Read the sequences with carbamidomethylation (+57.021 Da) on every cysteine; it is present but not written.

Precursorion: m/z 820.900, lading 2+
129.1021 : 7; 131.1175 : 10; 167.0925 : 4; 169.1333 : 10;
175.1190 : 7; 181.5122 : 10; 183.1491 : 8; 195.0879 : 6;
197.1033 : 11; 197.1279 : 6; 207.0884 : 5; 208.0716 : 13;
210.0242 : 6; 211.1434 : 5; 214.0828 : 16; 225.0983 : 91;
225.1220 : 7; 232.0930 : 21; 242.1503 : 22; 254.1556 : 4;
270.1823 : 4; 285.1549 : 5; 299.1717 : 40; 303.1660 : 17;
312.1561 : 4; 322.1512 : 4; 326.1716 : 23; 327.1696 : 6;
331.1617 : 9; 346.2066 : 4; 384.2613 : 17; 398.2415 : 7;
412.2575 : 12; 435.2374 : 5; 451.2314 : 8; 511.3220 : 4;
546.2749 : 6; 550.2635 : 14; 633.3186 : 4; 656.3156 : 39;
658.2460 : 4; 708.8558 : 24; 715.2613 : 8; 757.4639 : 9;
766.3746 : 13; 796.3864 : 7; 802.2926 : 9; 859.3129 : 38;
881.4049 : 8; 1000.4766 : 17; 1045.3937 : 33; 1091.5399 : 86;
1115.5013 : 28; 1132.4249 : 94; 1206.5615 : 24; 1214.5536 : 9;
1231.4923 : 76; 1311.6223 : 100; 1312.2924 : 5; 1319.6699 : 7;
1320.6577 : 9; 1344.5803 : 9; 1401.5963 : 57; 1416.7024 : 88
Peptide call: SHPLDPIDTVDFER
Confidence: almost certain
PTMs: none; Molecular formula: C72H109N19O25; Calculated monoisotopic mass: 1639.7842 Da; Intensity explained: 33%; Cleavages seen: 8 of 13; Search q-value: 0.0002; Protein match: Glutamine--tRNA ligase (QARS1, P47897); Location: 96-109; Taxon: Homo sapiens; Precursor neutral mass: 1639.785 Da; Order not fixed by the main ion series: S1-H2, P6-I7, T9-D11, F12-E13
Fragment matches: [(175.1190, "y1"), (451.2314, "y3"), (766.3746, "y6"), (881.4049, "y7"), (1091.5399, "y9"), (546.2749, "y9^2"), (1206.5615, "y10"), (1319.6699, "y11"), (1416.7024, "y12"), (708.8558, "y12^2"), (225.0983, "b2"), (322.1512, "b3"), (435.2374, "b4"), (550.2635, "b5"), (207.0884, "b2-H2O"), (197.1033, "a2"), (326.1716, "internal PLD")]
Likely interfering peptide: SSGVPVDGFYTEEVR (2+, m/z 821.39): b3 232.0930, b4 331.1617, y5 633.3186, y6 796.3864, y8 1000.4766, y9 1115.5013, y11 1311.6223

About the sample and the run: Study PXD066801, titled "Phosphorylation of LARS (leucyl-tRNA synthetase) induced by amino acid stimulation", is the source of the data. Biological source: Homo sapiens. The sample: strain: HEK293T; material: cells; genotype: overexpression of FLAG-tagged LARS; extract: anti-FLAG affinity purification, in-gel digest of LARS band. The digest was prepared with trypsin. The spectra were recorded on Orbitrap Eclipse.